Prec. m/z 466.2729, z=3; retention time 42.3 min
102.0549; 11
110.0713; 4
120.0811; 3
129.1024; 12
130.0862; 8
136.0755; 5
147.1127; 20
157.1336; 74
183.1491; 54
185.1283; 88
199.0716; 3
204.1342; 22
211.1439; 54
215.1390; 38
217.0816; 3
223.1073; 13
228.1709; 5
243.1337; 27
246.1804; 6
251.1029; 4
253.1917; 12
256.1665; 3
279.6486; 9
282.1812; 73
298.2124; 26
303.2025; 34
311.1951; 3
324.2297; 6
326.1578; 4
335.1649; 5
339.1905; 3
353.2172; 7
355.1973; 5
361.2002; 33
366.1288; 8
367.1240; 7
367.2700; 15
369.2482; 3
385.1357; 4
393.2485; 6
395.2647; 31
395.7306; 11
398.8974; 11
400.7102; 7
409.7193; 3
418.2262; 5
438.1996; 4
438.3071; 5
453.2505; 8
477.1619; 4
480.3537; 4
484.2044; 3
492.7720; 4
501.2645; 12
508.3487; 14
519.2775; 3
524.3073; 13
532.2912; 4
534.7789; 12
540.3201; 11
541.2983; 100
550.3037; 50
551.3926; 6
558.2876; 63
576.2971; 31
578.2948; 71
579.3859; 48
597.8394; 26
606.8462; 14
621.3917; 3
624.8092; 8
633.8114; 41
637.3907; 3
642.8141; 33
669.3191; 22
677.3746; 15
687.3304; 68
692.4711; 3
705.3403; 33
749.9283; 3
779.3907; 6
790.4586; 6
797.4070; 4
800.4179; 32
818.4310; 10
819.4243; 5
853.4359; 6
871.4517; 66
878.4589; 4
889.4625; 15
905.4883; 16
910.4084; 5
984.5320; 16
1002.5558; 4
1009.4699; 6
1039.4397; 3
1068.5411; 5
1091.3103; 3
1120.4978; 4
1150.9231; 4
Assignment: ALIPLALEGTDVGK - secure, 99%
Intensity explained: 72% | Neutral mass: 1395.797 Da | Residues the ladder does not order: A1-L2
Peak annotations: 147.11 = y1; 204.13 = y2; 303.20 = y3; 418.23 = y4; 519.28 = y5; 576.30 = y6; 705.34 = y7; 818.43 = y8; 409.72 = y8^2; 889.46 = y9; 550.30 = y11^2; 606.85 = y12^2; 185.13 = b2; 298.21 = b3; 395.26 = b4; 508.35 = b5; 579.39 = b6; 692.47 = b7; 129.10 = y1-18; 130.09 = y1-17; 501.26 = y5-18; 558.29 = y6-18; 279.65 = y6-18^2; 687.33 = y7-18; 800.42 = y8-18; 400.71 = y8-18^2; 871.45 = y9-18; 984.53 = y10-18; 492.77 = y10-18^2; 541.30 = y11-18^2; 597.84 = y12-18^2; 157.13 = a2; 367.27 = a4; 480.35 = a5; 551.39 = a6; 183.15 = int(IP-28); 199.07 = int(TD-18); 211.14 = int(IP); 215.14 = int(LE-28); 217.08 = int(TD); 243.13 = int(LE); 282.18 = int(PLA); 324.23 = int(LIP); 524.31 = int(PLALE); 102.05 = imm. E

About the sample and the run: The sample: run type: standard. Fragmentation mode: HCD. Source: synthetic peptides.